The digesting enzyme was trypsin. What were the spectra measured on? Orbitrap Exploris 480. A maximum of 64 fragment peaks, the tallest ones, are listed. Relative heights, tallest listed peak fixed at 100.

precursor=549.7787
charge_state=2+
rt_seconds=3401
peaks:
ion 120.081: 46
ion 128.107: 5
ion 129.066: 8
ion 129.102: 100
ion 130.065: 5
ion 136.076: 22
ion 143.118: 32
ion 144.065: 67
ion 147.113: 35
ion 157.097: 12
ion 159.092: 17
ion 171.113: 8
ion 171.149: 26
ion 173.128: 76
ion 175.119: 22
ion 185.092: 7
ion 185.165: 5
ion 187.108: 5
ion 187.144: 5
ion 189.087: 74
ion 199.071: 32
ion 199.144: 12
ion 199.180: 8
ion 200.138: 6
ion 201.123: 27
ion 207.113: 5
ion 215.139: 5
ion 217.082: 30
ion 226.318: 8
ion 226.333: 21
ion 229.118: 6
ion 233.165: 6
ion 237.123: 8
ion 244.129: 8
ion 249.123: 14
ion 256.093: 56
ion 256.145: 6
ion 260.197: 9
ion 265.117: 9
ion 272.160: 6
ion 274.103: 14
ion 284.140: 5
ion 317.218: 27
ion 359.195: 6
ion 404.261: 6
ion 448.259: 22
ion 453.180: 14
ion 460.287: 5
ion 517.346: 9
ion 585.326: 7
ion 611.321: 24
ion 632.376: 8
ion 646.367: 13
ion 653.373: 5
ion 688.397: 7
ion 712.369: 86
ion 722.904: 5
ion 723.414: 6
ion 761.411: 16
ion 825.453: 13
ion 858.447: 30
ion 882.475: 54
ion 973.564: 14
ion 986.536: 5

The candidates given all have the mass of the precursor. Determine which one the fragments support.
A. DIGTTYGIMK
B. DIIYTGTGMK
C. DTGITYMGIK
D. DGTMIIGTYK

C, namely DTGITYMGIK.

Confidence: 99%
Labelled peaks: 129.102 y1-H2O, 136.076 imm. Y, 147.113 y1, 189.087 a2, 199.071 b2-H2O, 217.082 b2, 256.093 b3-H2O, 260.197 y2, 272.160 TGI internal, 274.103 b3, 317.218 y3, 448.259 y4, 453.180 TYMG internal, 611.321 y5, 712.369 y6, 825.453 y7, 882.475 y8